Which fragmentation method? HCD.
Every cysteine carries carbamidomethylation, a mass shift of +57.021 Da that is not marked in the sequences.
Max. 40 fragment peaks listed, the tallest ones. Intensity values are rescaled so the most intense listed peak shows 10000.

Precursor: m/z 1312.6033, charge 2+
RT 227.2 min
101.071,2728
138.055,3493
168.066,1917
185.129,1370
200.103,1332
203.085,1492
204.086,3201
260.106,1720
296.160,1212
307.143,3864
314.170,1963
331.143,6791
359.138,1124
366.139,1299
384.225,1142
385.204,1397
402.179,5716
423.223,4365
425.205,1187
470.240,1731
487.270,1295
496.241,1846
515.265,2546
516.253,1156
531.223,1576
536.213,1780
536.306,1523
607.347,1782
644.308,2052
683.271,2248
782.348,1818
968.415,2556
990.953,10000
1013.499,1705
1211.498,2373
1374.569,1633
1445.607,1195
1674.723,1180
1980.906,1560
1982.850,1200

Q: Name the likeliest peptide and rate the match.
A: AMQALEPPLDIAYGADGEVFNDCK - confident

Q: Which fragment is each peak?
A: imm(Q) = 101.071; int(AL) = 185.129; int(QA) = 200.103; b2 = 203.085; int(MQ) = 260.106; int(ALE-H2O) = 296.160; y2 = 307.143; int(ALE) = 314.170; b3 = 331.143; b4 = 402.179; int(PPLD) = 423.223; a5 = 487.270; b5 = 515.265; y4 = 536.213; int(PPLDI) = 536.306; int(PPLDIA) = 607.347; b6 = 644.308; y6 = 782.348; y8 = 968.415; y18++ = 990.953; y11 = 1211.498; y12 = 1374.569; y13 = 1445.607; y18 = 1980.906

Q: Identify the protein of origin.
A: Mitochondria-eating protein (SPATA18, Q8TC71), residues 429 to 452.